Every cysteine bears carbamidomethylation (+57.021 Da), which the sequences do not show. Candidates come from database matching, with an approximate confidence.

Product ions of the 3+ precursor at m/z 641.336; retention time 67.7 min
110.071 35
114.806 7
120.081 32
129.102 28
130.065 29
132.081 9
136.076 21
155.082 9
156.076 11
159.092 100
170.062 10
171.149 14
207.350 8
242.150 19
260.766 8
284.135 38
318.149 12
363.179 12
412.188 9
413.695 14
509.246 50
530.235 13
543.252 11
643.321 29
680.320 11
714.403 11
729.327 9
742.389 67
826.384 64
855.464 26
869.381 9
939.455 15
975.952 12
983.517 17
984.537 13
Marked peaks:
284.14	y2+ +HQ
412.19	y3+ +Q
509.25	y4+ +P
729.33	y6+ +GY
826.38	y7+ +P
413.70	y7++
939.46	y8+ +L
530.24	b4+
643.32	b5+ +L
742.39	b6+ +V
855.46	b7+ +I
983.52	b8+ +Q
363.18	b6-NH3++
155.08	internal PG
242.15	internal IQ
543.25	internal PGYPQ
110.07	imm. H
136.08	imm. Y
Potential peptides:
#1 HYQTLVIQLPGYPQHQ 0.99
Elemental formula: C89H132N24O24; Monoisotopic mass: 1920.9846 Da; Explained intensity: 58%; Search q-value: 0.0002; Protein: Desmoplakin (DSP, P15924); Position in protein: 618-633; Protein's organism: Homo sapiens; Residues whose order the peaks leave open: H1-T4, G11-Y12, H15-Q16

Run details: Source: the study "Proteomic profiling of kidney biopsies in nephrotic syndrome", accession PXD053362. Organism of origin: Homo sapiens. Recorded for this sample: material: laser-microdissected kidney biopsy tissue (FFPE); clinical group: idiopathic nephrotic syndrome. The protease used was trypsin. Instrument = Orbitrap Exploris 480; fragmentation = HCD.